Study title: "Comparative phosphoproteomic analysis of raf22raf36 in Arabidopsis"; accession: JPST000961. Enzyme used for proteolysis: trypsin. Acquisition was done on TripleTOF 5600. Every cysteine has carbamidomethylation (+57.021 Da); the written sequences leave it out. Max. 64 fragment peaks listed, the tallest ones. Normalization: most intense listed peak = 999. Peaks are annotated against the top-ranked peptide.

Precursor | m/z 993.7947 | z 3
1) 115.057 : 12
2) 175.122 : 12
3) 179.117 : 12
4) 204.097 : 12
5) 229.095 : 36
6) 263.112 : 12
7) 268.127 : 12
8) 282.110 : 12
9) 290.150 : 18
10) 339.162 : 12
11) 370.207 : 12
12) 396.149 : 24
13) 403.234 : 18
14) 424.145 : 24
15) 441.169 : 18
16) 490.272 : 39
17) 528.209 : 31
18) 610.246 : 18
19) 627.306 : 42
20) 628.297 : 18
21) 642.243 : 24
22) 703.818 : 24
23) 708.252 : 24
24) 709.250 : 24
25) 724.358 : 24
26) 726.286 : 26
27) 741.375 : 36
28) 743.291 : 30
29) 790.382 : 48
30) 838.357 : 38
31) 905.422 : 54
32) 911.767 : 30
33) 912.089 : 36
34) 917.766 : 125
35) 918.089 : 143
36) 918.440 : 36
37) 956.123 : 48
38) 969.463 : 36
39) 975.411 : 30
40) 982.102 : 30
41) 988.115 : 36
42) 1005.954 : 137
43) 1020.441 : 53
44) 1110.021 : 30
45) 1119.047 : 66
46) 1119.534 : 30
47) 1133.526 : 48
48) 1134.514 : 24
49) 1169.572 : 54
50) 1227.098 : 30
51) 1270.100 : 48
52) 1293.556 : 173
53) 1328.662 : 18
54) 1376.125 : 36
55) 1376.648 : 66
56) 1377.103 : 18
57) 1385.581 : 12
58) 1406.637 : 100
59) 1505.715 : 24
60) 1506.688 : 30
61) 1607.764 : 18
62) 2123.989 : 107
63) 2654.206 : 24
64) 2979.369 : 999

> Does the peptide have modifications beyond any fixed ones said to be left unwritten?
Negative.

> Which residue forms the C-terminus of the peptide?
Arginine, written R.

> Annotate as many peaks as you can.
* 175.12 = y1
* 290.15 = y2
* 403.23 = y3
* 790.38 = y6
* 905.42 = y7
* 1020.44 = y8
* 1133.53 = y9
* 1293.56 = y10
* 1406.64 = y11
* 703.82 = y11++
* 1505.72 = y12
* 1005.95 = y17++
* 2123.99 = y18
* 1119.05 = y19++
* 1169.57 = y20++
* 1270.10 = y22++
* 2654.21 = y23
* 1376.13 = y24++
* 917.77 = y24+++
* 229.10 = b3
* 441.17 = b5
* 528.21 = b6
* 642.24 = b7
* 743.29 = b8
* 969.46 = b10
* 1110.02 = y19-H2O++
* 424.15 = b5-NH3
* 838.36 = b9-H2O
* 988.12 = parent-NH3+++
* 2979.37 = parent
* 628.30 = internal-PDSNTL

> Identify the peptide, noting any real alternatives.
GGNPDSNTLISDTTTVICLDDYHSLDR (0.99)